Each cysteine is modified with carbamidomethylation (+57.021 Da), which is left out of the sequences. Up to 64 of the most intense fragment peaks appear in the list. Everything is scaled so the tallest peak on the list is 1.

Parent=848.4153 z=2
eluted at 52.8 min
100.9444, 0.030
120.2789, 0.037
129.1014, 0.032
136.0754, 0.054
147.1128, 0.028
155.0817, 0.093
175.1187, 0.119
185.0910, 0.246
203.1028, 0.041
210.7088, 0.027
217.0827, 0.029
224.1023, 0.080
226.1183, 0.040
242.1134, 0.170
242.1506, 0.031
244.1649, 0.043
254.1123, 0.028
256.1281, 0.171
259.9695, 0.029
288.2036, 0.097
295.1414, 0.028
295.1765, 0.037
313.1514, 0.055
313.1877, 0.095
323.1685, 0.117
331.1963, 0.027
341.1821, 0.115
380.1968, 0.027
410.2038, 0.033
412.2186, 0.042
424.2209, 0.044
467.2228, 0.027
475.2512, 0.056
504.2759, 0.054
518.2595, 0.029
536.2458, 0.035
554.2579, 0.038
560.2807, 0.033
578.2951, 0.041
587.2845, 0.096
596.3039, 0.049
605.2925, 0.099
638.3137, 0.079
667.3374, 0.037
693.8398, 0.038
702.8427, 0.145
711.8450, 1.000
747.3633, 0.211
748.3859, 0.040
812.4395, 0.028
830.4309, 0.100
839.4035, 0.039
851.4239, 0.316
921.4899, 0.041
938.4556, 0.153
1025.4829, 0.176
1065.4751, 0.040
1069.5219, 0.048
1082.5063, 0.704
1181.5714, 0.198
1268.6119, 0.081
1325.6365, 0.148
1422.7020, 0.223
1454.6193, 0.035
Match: TTAPGSVGSSPSYSELR
Estimated confidence: 99%
Formula: C71H114N20O28
Calculated monoisotopic mass: 1694.8111 Da
Precursor mass error: +2.9 ppm
Cleavages seen: 13 of 16
Stretches of unproven order: P11-S12, S14-E15
Labelled peaks:
| m/z | ion |
|---|---|
| 711.85 | y(14)^2 |
| 1082.51 | y(10) |
| 851.42 | y(7) |
| 185.09 | b(2)-H2O |
| 1422.70 | y(14) |
| 747.36 | y(15)^2 |
| 1181.57 | y(11) |
| 1025.48 | y(9) |
| 256.13 | b(3)-H2O |
| 242.11 | internal-PGS |
| 938.46 | y(8) |
| 1325.64 | y(13) |
| 702.84 | y(14)-H2O^2 |
| 175.12 | y(1) |
| 341.18 | internal-PGSV |
| 288.20 | y(2) |
| 155.08 | internal-PG |
| 1268.61 | y(12) |
| 224.10 | internal-PGS-H2O |
| 313.15 | internal-APGS |
| 504.28 | y(4) |
| 136.08 | immonium Y |
| 596.30 | b(7)-H2O |
| 203.10 | b(2) |
| 1065.48 | y(10)-NH3 |
| 226.12 | internal-APG |
| 839.40 | parent-H2O^2 |
| 667.34 | y(5) |
| 410.20 | b(5)-H2O |
| 217.08 | internal-SE |

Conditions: The sample analysed here came from Marchantia polymorpha. Conditions of this sample: run type: fraction series; material: thallus with rhizoids; pooled conditions: Tak-1, Tak-2, Mpfer-1, Mpmri-1; extract: strong cation exchange fractionation; fraction: SCX fraction 5. The proteins were cleaved with trypsin. The mass spectrometer used was Q Exactive Plus, with HCD as the fragmentation method.